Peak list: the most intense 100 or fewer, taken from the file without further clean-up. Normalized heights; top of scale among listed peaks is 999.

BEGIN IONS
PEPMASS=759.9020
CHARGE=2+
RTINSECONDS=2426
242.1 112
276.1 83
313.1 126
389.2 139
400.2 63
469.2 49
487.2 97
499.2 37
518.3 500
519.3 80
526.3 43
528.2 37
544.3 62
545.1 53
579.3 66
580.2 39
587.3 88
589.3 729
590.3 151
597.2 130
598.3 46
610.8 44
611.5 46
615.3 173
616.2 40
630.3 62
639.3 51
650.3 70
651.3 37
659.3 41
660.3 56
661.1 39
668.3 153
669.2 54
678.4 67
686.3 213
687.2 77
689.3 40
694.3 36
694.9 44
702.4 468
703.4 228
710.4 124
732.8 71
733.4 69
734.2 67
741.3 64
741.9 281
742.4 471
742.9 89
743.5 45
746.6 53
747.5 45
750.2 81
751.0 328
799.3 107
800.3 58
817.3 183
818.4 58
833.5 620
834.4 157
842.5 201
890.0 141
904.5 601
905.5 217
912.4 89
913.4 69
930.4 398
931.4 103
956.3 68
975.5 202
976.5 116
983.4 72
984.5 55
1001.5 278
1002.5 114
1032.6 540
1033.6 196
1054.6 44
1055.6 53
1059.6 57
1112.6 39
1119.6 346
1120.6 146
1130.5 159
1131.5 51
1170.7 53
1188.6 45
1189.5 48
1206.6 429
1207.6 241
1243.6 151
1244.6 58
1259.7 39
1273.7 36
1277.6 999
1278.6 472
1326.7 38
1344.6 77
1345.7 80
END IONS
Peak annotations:
276.1 y2+ +TR
389.2 y3+ +L
518.3 y4+ +E
589.3 y5+ +A
702.4 y6+ +I
833.5 y7+ +M
904.5 y8+ +A
975.5 y9+ +A
1032.6 y10+ +G
1119.6 y11+ +S
1206.6 y12+ +S
1277.6 y13+ +A
639.3 y13++
242.1 b2+ +LQ
313.1 b3+ +A
400.2 b4+ +S
487.2 b5+ +S
544.3 b6+ +G
615.3 b7+ +A
686.3 b8+ +A
817.3 b9+ +M
930.4 b10+ +I
1001.5 b11+ +A
1130.5 b12+ +E
1243.6 b13+ +L
1344.6 b14+ +T
1188.6 y12-H2O+
1259.7 y13-H2O+
469.2 b5-H2O+
526.3 b6-H2O+
597.2 b7-H2O+
668.3 b8-H2O+
799.3 b9-H2O+
912.4 b10-H2O+
983.4 b11-H2O+
1112.6 b12-H2O+
1326.7 b14-H2O+
587.3 a7+
751.0 precursor-H2O++
519.3 y4+ 13C
590.3 y5+ 13C
616.2 b7+ 13C
687.2 b8+ 13C
703.4 y6+ 13C
818.4 b9+ 13C
834.4 y7+ 13C
905.5 y8+ 13C
931.4 b10+ 13C
976.5 y9+ 13C
1002.5 b11+ 13C
1033.6 y10+ 13C
1120.6 y11+ 13C
1131.5 b12+ 13C
1207.6 y12+ 13C
1244.6 b13+ 13C
1278.6 y13+ 13C
1345.7 b14+ 13C
Peptide: LQASSGAAMIAELTR
ID confidence: 99%
Other contenders: nothing close
Mods: none
Molecular formula: C63H111N19O22S
Calculated monoisotopic mass: 1517.7872 Da
Precursor mass error: +1.5 ppm
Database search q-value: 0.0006

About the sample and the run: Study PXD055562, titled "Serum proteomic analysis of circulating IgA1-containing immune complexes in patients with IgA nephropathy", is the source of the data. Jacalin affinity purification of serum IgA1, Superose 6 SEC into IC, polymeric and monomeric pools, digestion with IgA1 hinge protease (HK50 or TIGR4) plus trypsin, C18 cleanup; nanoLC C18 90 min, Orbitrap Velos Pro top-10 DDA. Experimental condition: organism: Homo sapiens; material: blood serum; extract: polymeric IgA1 fraction. Digestion protease: trypsin. Mass spectrometer used: LTQ Orbitrap Velos. Fragment masses are of low resolution, good to about 0.5 m/z.